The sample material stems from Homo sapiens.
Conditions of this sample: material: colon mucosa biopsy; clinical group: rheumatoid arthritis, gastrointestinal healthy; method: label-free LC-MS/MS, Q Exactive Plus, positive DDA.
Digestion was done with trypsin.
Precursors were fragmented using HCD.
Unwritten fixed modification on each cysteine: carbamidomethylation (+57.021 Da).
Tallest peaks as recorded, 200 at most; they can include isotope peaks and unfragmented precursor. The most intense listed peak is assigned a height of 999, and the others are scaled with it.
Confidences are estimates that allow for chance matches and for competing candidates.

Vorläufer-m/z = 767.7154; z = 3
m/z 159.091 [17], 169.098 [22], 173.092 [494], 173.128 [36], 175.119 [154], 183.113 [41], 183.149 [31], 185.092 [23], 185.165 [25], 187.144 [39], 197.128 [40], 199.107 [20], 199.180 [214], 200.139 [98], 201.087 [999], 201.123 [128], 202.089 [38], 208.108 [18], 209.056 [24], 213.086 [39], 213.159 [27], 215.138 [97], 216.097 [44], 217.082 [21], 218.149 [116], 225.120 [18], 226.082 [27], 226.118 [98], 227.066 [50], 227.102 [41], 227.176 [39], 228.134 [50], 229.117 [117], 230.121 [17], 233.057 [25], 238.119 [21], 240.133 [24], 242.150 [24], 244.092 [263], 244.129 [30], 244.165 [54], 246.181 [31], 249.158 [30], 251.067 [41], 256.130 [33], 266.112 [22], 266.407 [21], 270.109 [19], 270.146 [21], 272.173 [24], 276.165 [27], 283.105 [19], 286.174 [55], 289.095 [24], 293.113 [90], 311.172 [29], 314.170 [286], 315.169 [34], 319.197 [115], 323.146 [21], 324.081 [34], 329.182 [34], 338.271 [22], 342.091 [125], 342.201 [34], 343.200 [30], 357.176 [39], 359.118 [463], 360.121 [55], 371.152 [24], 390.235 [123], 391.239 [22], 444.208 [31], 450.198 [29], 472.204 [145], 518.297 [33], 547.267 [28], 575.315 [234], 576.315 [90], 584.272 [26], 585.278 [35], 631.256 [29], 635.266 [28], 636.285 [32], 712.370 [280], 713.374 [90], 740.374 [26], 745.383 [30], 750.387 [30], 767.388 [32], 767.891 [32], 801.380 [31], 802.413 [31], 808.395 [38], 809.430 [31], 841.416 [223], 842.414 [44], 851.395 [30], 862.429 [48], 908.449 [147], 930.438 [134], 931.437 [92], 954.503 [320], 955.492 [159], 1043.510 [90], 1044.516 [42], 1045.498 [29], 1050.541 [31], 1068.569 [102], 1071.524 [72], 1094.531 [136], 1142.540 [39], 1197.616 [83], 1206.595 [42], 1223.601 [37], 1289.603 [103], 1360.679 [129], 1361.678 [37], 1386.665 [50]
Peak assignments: 173.092 (a2) | 200.139 (y2-H2O) | 201.087 (b2) | 201.123 (y2-NH3) | 202.089 (b2 M+1) | 218.149 (y2) | 226.118 (int. ATA-H2O) | 244.129 (int. ATA) | 286.174 (a3) | 314.170 (b3) | 319.197 (y3) | 323.146 (int. HGQ) | 342.201 (int. IID) | 390.235 (y4) | 391.239 (y4 M+1) | 518.297 (y5) | 575.315 (y6) | 576.315 (y6 M+1) | 712.370 (y7) | 713.374 (y7 M+1) | 841.416 (y8) | 842.414 (y8 M+1) | 954.503 (y9)
Peptide call: AEIIDQ[Deamidated]DLYERLEHGQATAK - tentative, 40% / AEIIDQDLYERLEHGQATAK at M+1 - doubtful, 30% / AEIIDQDLYER[Deamidated]LEHGQATAK - doubtful, 25%
Taxon: Homo sapiens